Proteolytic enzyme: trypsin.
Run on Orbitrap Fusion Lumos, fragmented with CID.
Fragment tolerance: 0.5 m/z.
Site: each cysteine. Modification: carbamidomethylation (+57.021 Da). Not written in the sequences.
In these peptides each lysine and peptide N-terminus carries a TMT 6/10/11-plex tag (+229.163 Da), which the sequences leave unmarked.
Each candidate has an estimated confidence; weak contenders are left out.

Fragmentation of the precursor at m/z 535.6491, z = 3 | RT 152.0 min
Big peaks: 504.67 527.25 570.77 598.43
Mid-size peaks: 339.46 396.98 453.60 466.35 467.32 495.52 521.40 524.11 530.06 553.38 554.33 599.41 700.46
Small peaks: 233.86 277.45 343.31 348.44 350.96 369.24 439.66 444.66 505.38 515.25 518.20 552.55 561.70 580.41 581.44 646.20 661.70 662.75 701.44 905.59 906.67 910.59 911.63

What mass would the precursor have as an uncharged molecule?
The calculation (m/z − 1.00728) × 3 returns 1603.925 Da.

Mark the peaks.
233.86 -> y4++, 277.45 -> y5++, 343.31 -> b1, 348.44 -> b5++, 350.96 -> y6++, 369.24 -> y3, 396.98 -> b6++, 453.60 -> b7++, 466.35 -> y4, 495.52 -> y9-H2O++, 504.67 -> y9++, 527.25 -> b8++, 530.06 -> precursor-H2O+++, 553.38 -> y5, 570.77 -> b9++, 580.41 -> b4-H2O, 598.43 -> b4, 599.41 -> b4 iso1, 700.46 -> y6, 905.59 -> b7, 910.59 -> y8

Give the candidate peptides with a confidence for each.
LPGTPPLFSPPPR - high, 99%

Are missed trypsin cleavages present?
No missed sites.

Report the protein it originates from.
B-cell lymphoma/leukemia 11B (BCL11B, Q9C0K0), residues 310 to 322.

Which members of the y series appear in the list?
y3, y4, y5, y6, y8 and y9.